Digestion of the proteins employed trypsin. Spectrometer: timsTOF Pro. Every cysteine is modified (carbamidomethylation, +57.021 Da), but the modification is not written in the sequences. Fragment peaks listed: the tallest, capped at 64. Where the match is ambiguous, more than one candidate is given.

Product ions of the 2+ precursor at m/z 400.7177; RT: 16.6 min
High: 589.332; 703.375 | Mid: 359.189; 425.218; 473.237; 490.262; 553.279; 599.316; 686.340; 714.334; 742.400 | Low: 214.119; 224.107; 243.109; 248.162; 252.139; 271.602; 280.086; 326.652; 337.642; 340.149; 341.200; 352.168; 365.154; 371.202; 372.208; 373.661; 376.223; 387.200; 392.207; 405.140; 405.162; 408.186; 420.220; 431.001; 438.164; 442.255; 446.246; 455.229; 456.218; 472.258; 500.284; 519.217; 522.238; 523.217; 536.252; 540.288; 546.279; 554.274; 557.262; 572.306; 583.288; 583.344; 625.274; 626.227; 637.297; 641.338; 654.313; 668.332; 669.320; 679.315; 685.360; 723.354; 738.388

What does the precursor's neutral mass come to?
The neutral mass is 799.421 Da, from (m/z − 1.00728) × 2.

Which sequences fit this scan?
PNVNQTK [secure]

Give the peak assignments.
y2: 248.162
y3: 376.223
y4: 490.262
y5: 589.332
y6: 703.375
b4: 425.218
b5: 553.279
b6: 654.313
y3-NH3: 359.189
y4-H2O: 472.258
y4-NH3: 473.237
y5-NH3: 572.306
y6-H2O: 685.360
y6-NH3: 686.340
b4-NH3: 408.186
b5-NH3: 536.252
b6-NH3: 637.297
prec-NH3++: 392.207
internal NV: 214.119
internal NQ: 243.109

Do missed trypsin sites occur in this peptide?
It has none.

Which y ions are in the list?
y2, y3, y4, y5 and y6.